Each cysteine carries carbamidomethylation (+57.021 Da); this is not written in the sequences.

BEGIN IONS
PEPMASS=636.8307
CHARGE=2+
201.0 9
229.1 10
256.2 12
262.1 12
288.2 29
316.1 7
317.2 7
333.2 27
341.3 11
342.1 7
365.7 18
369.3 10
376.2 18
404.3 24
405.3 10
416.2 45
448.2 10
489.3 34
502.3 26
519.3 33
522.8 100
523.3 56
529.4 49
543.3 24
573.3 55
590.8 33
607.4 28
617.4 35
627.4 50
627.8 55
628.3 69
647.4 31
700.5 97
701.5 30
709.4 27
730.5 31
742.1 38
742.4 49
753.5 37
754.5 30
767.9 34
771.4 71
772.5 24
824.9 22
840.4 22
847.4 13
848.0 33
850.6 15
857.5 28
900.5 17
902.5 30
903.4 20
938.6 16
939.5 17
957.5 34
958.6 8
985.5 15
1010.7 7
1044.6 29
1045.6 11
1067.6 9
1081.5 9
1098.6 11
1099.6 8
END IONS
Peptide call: DISGEAGNLQIR, confident, 99%
Mods: none; Elemental formula: C52H89N17O20; Protein match: Pyruvate dehydrogenase (BAE27_12445, A0A1E7YKI3); Precursor neutral mass: 1271.647 Da; Order not fixed by the main ion series: D1-I2, G7-N8
Assigned peaks: 201.0 [a2]; 229.1 [b2]; 288.2 [a3 or y2]; 316.1 [b3]; 416.2 [y3]; 502.3 [b5]; 522.8 [y10++]; 529.4 [y4]; 573.3 [b6]; 627.8 [precursor-H2O++]; 700.5 [y6]; 701.5 [y6 13C]; 771.4 [y7]; 772.5 [y7 13C]; 840.4 [b9-NH3]; 857.5 [b9]; 900.5 [y8]; 939.5 [y9-H2O]; 957.5 [y9]; 958.6 [y9 13C]; 985.5 [b10]; 1044.6 [y10]; 1045.6 [y10 13C]; 1081.5 [b11-NH3]; 1098.6 [b11]; 1099.6 [b11 13C]

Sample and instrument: Species: Acidithiobacillus caldus. Recorded for this sample: material: planktonic cells. Digestion of the proteins employed trypsin. Tandem mass spectra were obtained on LTQ Orbitrap Elite. Fragment masses are of low resolution, good to about 0.5 m/z.